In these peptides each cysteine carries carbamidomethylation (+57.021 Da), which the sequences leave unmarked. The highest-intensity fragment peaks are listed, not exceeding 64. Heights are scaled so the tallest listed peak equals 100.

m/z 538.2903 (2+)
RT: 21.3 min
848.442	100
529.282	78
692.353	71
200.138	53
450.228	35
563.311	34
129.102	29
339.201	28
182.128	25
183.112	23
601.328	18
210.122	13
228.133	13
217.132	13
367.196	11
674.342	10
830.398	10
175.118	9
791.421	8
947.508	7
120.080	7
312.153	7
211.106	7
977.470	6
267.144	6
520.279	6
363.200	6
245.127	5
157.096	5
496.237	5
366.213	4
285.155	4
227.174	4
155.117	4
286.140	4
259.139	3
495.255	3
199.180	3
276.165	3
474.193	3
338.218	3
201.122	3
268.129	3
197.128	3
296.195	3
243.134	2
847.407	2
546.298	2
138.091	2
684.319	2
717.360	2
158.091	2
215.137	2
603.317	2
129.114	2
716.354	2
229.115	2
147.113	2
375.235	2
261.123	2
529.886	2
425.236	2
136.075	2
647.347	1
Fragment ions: y1 +R (175.12), y2 +T (276.17), y3 +S (363.20), y4 +S (450.23), y5 +I (563.31), y6 +E (692.35), y7 +V (791.42), y8 +G (848.44), y9 +V (947.51), b2 +QV (228.13), b3 +G (285.16), y1-NH3 (158.09), y2-NH3 (259.14), y6-H2O (674.34), b2-H2O (210.12), b2-NH3 (211.11), b3-H2O (267.14), b3-NH3 (268.13), b4-H2O (366.21), b4-NH3 (367.20), b5-H2O (495.26), b5-NH3 (496.24), a2 (200.14), precursor-H2O++ (529.28), internal VG-CO (129.10), internal VG (157.10), internal IS-H2O (183.11), internal IS (201.12), internal EI-CO (215.14), internal VE (229.12), internal EI (243.13), internal GVE (286.14), immonium R (129.11)
Rank 1: QVGVEISSTR
ID confidence: very high, 99%
Close rivals: none
Mods: none; Chemical formula: C44H78N14O17; Calculated mass: 1074.5669 Da; Mass error: -0.8 ppm; From protein: Zinc finger protein mex-5 (mex-5, Q9XUB2); Position in protein: 169-178; Organism: Caenorhabditis elegans; Neutral mass: 1074.566 Da; Order not fixed by the main ion series: none

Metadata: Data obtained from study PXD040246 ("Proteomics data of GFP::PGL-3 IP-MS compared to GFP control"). Source species: Caenorhabditis elegans. Sample details: material: embryos; treatment: heat stress (26 °C); extract: GFP-Trap immunoprecipitation. Enzyme used for proteolysis: trypsin. The instrument in this experiment was Orbitrap Exploris 480; ions were fragmented by HCD.